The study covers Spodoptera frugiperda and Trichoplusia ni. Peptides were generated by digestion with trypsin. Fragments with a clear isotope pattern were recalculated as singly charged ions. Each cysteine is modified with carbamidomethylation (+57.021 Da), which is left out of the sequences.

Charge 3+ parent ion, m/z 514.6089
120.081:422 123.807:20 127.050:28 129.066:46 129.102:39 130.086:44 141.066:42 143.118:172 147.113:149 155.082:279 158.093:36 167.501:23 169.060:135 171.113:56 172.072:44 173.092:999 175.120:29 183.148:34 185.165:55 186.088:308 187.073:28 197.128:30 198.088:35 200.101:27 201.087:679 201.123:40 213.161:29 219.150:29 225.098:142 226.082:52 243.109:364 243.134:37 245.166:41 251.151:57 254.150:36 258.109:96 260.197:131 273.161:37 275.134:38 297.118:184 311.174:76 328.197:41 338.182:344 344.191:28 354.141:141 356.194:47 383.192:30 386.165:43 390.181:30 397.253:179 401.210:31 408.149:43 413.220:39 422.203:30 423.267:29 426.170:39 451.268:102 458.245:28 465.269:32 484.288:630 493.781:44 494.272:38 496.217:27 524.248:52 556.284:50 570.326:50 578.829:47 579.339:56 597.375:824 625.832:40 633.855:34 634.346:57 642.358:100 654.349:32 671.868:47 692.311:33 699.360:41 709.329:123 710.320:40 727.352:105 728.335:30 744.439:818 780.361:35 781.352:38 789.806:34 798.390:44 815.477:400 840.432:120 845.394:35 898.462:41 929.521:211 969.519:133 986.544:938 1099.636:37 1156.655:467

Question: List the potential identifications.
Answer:
1. AEGQGLGNAFLSHIK, firm

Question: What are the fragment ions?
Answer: y1 +K = 147.113; y2 +I = 260.197; y3 +H = 397.253; y4 +S = 484.288; y5 +L = 597.375; y6 +F = 744.439; y7 +A = 815.477; y8 +N = 929.521; y8(2+) = 465.269; y9 +G = 986.544; y9(2+) = 493.781; y10 +L = 1099.636; y11 +G = 1156.655; y11(2+) = 578.829; b2 +AE = 201.087; b3 +G = 258.109; b4 +Q = 386.165; b6 +GL = 556.284; y1-H2O = 129.102; y1-NH3 = 130.086; y9-NH3 = 969.519; y12-H2O(2+) = 633.855; y12-NH3(2+) = 634.346; b5-NH3 = 426.170; b8-H2O = 709.329; b8-NH3 = 710.320; b9-H2O = 780.361; b9-NH3 = 781.352; a2 = 173.092; int(GL-CO) = 143.118; int(GQ-CO) = 158.093; int(EG-H2O) = 169.060; int(GL) = 171.113; int(GN) = 172.072; int(GQ) = 186.088; int(EG) = 187.073; int(LS) = 201.123; int(SH) = 225.098; int(GQG) = 243.109; int(HI) = 251.151; int(LSH) = 338.182; int(GQGL) = 356.194; int(GNAF) = 390.181; int(LSHI) = 451.268; immonium F = 120.081